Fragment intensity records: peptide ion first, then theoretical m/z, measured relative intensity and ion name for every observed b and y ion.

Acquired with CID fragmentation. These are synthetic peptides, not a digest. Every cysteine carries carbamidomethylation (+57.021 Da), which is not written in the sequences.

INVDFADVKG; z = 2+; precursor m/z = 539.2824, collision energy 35
#1 [204.134, 10] y2
#2 [228.134, 45] b2
#3 [303.203, 20] y3
#4 [327.203, 16] b3
#5 [418.230, 12] y4
#6 [425.719, 11] y8++
#7 [442.230, 10] b4
#8 [482.740, 10] y9++
#9 [489.267, 21] y5
#10 [501.766, 5] b9++
#11 [589.298, 6] b5
#12 [636.335, 33] y6
#13 [660.335, 10] b6
#14 [751.362, 70] y7
#15 [775.362, 19] b7
#16 [850.430, 100] y8
#17 [874.430, 25] b8
#18 [964.473, 17] y9

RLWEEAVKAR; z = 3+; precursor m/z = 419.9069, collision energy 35
#1 [175.119, 11] y1
#2 [187.629, 7] y3++
#3 [228.640, 4] b3++
#4 [237.163, 15] y4++
#5 [246.156, 33] y2
#6 [270.192, 13] b2
#7 [272.682, 51] y5++
#8 [293.161, 2] b4++
#9 [337.203, 42] y6++
#10 [357.682, 7] b5++
#11 [374.251, 100] y3
#12 [393.201, 10] b6++
#13 [401.725, 31] y7++
#14 [442.735, 2] b7++
#15 [456.272, 24] b3
#16 [473.319, 56] y4
#17 [494.764, 5] y8++
#18 [506.782, 9] b8++
#19 [542.301, 6] b9++
#20 [544.357, 35] y5
#21 [551.306, 9] y9++
#22 [585.314, 61] b4
#23 [673.399, 9] y6
#24 [714.357, 45] b5
#25 [785.394, 29] b6
#26 [802.442, 2] y7
#27 [884.462, 8] b7

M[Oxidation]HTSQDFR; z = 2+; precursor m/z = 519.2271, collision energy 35
#1 [175.119, 5] y1
#2 [285.102, 24] b2
#3 [322.187, 100] y2
#4 [386.149, 6] b3
#5 [432.171, 2] b7++
#6 [437.214, 5] y3
#7 [445.709, 6] y7++
#8 [473.181, 11] b4
#9 [565.273, 2] y4
#10 [601.240, 2] b5
#11 [652.305, 20] y5
#12 [716.267, 68] b6
#13 [753.353, 30] y6
#14 [863.335, 3] b7
#15 [890.411, 8] y7

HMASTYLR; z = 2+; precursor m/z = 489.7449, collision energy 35
#1 [175.119, 4] y1
#2 [269.107, 46] b2
#3 [340.144, 4] b3
#4 [451.266, 1] y3
#5 [552.314, 2] y4
#6 [639.346, 16] y5
#7 [691.287, 2] b6
#8 [710.383, 100] y6
#9 [804.371, 4] b7
#10 [841.424, 37] y7

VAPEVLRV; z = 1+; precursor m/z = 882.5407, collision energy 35
#1 [387.271, 4] y3
#2 [397.208, 2] b4
#3 [486.340, 14] y4
#4 [496.277, 4] b5
#5 [609.361, 4] b6
#6 [712.435, 7] y6
#7 [765.462, 18] b7
#8 [783.472, 100] y7